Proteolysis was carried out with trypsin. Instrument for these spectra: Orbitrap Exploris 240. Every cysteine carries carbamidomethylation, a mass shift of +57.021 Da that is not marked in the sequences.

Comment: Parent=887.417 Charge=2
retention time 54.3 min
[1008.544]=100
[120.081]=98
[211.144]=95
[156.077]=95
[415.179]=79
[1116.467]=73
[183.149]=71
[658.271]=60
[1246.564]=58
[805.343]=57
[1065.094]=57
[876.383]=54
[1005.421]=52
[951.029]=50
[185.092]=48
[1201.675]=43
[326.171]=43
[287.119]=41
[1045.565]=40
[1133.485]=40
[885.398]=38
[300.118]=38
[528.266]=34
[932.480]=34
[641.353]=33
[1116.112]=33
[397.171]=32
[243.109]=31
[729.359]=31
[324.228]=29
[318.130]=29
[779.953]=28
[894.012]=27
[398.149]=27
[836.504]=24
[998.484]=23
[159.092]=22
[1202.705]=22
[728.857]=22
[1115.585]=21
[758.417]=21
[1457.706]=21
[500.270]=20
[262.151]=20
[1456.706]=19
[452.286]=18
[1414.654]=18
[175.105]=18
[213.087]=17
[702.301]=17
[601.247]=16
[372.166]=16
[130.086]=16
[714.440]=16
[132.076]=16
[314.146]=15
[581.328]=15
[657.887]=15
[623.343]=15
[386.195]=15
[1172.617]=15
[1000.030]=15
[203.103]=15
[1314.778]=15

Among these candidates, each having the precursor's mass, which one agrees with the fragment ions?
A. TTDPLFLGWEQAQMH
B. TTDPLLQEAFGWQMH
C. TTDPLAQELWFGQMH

Candidate B: TTDPLLQEAFGWQMH.

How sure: 99%
Peak annotations: 120.081 F immonium, 156.077 y1, 159.092 W immonium, 175.105 a2, 183.149 internal PL-CO, 185.092 b2-H2O, 203.103 b2, 211.144 internal PL, 213.087 internal DP, 287.119 y2, 300.118 b3-H2O, 318.130 b3, 324.228 internal PLL, 326.171 internal DPL, 372.166 internal GWQ, 397.171 b4-H2O, 398.149 y3-NH3, 415.179 b4, 452.286 internal PLLQ, 500.270 a5, 528.266 b5, 581.328 internal PLLQE, 601.247 y4, 623.343 b6-H2O, 641.353 b6, 658.271 y5, 728.857 y12++, 729.359 y12++ M+1, 805.343 y6, 876.383 y7, 1005.421 y8, 1116.467 y9-NH3, 1133.485 y9, 1246.564 y10, 1456.706 y12, 1457.706 y12 M+1